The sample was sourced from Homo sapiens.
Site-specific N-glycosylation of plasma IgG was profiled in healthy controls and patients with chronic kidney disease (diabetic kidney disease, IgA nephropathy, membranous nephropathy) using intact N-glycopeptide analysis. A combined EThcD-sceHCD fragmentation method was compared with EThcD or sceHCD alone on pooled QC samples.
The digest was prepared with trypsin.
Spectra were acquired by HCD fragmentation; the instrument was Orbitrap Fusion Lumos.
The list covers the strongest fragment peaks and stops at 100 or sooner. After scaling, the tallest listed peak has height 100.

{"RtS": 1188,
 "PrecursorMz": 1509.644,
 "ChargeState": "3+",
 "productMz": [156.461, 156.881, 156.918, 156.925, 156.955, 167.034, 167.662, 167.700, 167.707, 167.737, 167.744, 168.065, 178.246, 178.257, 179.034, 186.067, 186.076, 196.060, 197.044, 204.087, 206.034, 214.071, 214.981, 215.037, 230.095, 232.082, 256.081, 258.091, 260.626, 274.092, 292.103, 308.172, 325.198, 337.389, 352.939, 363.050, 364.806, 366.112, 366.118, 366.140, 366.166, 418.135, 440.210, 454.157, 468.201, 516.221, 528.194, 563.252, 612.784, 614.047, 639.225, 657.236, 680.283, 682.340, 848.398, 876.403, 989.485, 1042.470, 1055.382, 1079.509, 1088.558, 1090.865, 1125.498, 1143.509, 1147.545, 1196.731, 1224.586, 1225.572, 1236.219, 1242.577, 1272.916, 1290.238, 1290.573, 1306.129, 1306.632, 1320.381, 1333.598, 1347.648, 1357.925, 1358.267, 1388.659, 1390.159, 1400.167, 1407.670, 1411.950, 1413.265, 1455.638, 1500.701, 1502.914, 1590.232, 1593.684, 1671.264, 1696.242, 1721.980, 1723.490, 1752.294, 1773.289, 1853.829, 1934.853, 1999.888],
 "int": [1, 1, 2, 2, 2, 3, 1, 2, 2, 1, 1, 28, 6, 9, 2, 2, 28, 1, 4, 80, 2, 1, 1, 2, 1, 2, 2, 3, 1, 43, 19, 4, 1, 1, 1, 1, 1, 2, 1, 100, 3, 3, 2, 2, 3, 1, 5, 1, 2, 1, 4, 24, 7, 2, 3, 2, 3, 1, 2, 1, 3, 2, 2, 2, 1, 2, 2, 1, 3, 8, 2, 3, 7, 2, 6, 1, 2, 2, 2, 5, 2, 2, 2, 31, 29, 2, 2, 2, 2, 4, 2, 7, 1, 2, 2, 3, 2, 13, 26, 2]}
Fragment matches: 308.172 [b3 +LGH] | 468.201 [b4 +C[Carbamidomethyl]] | 680.283 [b6 +PD] | 876.403 [b8 +PV] | 989.485 [b9 +L] | 1088.558 [b10 +V] | 1388.659 [b13 +NGE] | 1853.829 [b18] | 1242.577 [b12-17] | 440.210 [a4] | 168.065 [HexNAc-2H2O] | 186.076 [HexNAc-H2O] | 204.087 [HexNAc] | 274.092 [NeuAc-H2O] | 292.103 [NeuAc] | 366.140 [HexHexNAc] | 528.194 [Hex2HexNAc] | 657.236 [HexHexNAcNeuAc] | 1306.129 [Y0^2+] | 1407.670 [Y1^2+] | 1590.232 [Y3^2+] | 1671.264 [Y4^2+] | 1752.294 [Y5^2+] | 230.095 [internal-C[Carbamidomethyl]P-28] | 258.091 [internal-C[Carbamidomethyl]P] | 1306.632 [Y0^2+ iso1]
Leading candidate: LGHC[Carbamidomethyl]PDPVLVNGEFSSSGPVN[Glycan:HexNAc4Hex5NeuAc1]VSDK at M+2, probability 90%
Modifications: carbamidomethylation on C4 and an N-glycan of composition HexNAc4Hex5NeuAc1 on N21 | Chemical formula: C185H294N36O92S | Calculated mass: 4523.9154 Da | Intensity explained: 67% | Protein: C4b-binding protein beta chain (C4BPB, P20851) | Residues: 78-102 | Observed mass: 4525.910 Da (M+2 peak) | Residues the ladder does not order: L1-H3, P5-D6, P7-V8, N11-E13, F14-G18, P19-K25